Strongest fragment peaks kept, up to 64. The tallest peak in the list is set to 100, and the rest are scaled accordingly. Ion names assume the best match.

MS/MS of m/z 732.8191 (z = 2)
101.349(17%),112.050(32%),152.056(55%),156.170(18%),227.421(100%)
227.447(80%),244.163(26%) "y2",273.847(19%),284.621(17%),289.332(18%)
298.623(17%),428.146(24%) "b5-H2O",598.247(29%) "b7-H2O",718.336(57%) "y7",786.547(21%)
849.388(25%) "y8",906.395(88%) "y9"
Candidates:
1. EGGSDLGMSGNSEPK	90%
Calculated monoisotopic mass: 1463.6198 Da
Intensity explained: 39%
Cleavages seen: 4 of 14
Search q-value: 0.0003
Source protein: DNA mismatch repair protein Msh3 (MSH3, P20585)
Position in protein: 108-122
Measured neutral mass: 1463.624 Da
Order not shown by the fragments: E1-L6, S9-E13, P14-K15

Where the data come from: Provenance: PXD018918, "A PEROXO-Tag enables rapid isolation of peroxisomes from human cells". The material is from Homo sapiens. The sample: strain: HEK293T; material: whole-cell lysate; extract: none (whole-cell digest); pool: Control-PEROXO and HA-PEROXO cells combined, high pH fractionated. The digesting enzyme was trypsin. Spectra from Q Exactive HF-X.